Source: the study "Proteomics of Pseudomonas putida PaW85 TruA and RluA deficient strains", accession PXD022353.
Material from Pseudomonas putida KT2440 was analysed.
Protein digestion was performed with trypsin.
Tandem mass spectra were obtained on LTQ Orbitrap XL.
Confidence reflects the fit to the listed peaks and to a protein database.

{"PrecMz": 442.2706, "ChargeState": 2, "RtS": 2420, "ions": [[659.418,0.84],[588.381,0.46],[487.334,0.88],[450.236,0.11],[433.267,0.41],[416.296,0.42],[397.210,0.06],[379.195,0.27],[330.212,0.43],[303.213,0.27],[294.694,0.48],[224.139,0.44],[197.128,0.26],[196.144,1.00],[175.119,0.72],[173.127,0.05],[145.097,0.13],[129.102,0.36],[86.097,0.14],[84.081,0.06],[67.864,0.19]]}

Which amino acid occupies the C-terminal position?
R, arginine.

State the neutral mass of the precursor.
882.527 Da, which is the difference m/z − 1.00728 multiplied by 2.

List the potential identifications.
[-17.0265]-QLATAIKR
Probability correct: 0.99

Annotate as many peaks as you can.
imm. K-NH3: 84.081
imm. L/I: 86.097
y1: 175.119
a2: 197.128
y5++: 294.694
y2: 303.213
y6++: 330.212
b4-H2O: 379.195
b4: 397.210
y3: 416.296
parent-H2O++: 433.267
b5-H2O: 450.236
y4: 487.334
y5: 588.381
y6: 659.418

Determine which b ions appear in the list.
b4.

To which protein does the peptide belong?
Small ribosomal subunit protein bS18 (rpsR, Q88DE9), residues 54 to 61.

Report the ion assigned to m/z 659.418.
m/z: 659.418 | Ion: y6 | Description: the last 6 residues (ATAIKR), charge 1+

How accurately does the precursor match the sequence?
A theoretical m/z of 442.2716 puts the error at -2.3 ppm.